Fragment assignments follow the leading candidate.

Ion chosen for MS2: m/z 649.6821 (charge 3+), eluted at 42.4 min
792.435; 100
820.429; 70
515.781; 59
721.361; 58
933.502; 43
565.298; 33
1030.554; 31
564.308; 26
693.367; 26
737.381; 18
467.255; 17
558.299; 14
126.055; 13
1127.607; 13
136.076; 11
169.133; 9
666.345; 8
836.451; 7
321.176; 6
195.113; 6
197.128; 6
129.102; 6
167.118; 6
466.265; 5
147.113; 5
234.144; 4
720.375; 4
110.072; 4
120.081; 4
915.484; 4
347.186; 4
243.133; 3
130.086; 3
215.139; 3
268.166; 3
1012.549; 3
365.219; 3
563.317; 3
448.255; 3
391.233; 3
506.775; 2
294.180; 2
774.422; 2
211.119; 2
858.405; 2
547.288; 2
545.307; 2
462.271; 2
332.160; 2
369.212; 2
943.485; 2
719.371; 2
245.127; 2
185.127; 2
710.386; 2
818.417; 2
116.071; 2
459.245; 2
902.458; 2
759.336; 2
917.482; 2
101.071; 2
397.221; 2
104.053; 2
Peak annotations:
- 120.08: F immonium
- 129.10: y1-H2O
- 130.09: y1-NH3
- 136.08: Y immonium
- 147.11: y1
- 167.12: PP-CO internal
- 169.13: VP-CO internal
- 195.11: PP internal
- 197.13: VP internal
- 211.12: b2-NH3
- 234.14: y2
- 245.13: PF internal
- 268.17: PVA internal
- 294.18: VPP internal
- 321.18: y3
- 332.16: PFS internal
- 365.22: PPVA internal
- 369.21: PVAT internal
- 391.23: VPPP internal
- 397.22: b4-NH3
- 459.25: b9++
- 462.27: PPPVA internal
- 466.27: PPVAT internal
- 467.26: y9++
- 506.78: y10-H2O++
- 515.78: y10++
- 547.29: y5-H2O
- 558.30: b6
- 563.32: PPPVAT internal
- 564.31: y11++
- 565.30: y5
- 666.35: y6
- 693.37: a7
- 719.37: y7-H2O
- 721.36: b7
- 737.38: y7
- 792.44: a8
- 820.43: b8
- 836.45: y8
- 915.48: y9-H2O
- 917.48: b9
- 933.50: y9
- 1012.55: y10-H2O
- 1030.55: y10
- 1127.61: y11
Leading candidate: ARVSSGYVPPPVATPFSSK (99%)
Modifications: none; Elemental formula: C89H139N23O26; Monoisotopic mass: 1946.0262 Da; Precursor mass error: -0.9 ppm; Bonds covered: 12 of 18; Protein's organism: Homo sapiens; Neutral mass: 1946.024 Da

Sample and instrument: Organism: Homo sapiens. The sample: strain: HEK293; material: cells; extract: total proteome; method: SILAC labelling; fraction: 06. Peptides were produced with trypsin as the protease. Frag. method: HCD.